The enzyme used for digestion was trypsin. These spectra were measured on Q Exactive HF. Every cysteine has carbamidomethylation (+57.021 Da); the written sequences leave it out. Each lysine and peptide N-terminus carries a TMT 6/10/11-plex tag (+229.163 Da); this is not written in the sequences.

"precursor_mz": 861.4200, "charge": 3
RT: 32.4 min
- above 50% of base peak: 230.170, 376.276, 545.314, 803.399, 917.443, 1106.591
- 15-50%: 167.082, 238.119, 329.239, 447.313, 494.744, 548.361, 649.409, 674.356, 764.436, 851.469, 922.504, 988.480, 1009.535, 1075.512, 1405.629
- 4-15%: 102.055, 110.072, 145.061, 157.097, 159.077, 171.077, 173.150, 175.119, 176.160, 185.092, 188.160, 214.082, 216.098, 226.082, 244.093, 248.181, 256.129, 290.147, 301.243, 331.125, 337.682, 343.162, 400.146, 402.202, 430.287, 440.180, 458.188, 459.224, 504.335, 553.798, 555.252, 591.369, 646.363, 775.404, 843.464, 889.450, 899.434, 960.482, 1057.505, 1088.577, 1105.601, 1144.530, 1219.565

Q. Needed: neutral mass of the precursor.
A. Mass (neutral) 2581.238 Da, computed as (m/z − 1.00728) × 3.

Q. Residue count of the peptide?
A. Peptide length = 22 residues.

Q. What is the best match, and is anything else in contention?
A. VTDEENASSGADAPSASDTTAK
Confidence in the match: 99%
Competing matches: nothing close

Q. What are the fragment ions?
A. 230.170 = intact tag, 376.276 = y1, 917.443 = b6, 545.314 = b3, 803.399 = b5, 1106.591 = y9, 649.409 = y4, 674.356 = b4, 447.313 = y2, 548.361 = y3, 851.469 = y6, 988.480 = b7, 764.436 = y5, 329.239 = b1, 167.082 = PS-H2O internal, 1075.512 = b8, 922.504 = y7, 1009.535 = y8, 238.119 = APS-H2O internal, 1405.629 = b12, 185.092 = PS internal, 244.093 = EN internal, 301.243 = a1, 102.055 = imm E, 430.287 = b2, 157.097 = PS-CO internal, 458.188 = PSASD internal, 331.125 = SGAD internal, 960.482 = a7, 216.098 = SGA internal, 889.450 = a6, 256.129 = APS internal, 1057.505 = b8-H2O, 775.404 = a5, 226.082 = EN-H2O internal, 159.077 = AS internal, 1088.577 = y9-H2O, 646.363 = a4, 145.061 = SG internal, 553.798 = y9 2+, 899.434 = b6-H2O, 1219.565 = b10, 343.162 = PSAS internal, 1144.530 = b9-H2O

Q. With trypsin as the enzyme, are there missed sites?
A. None.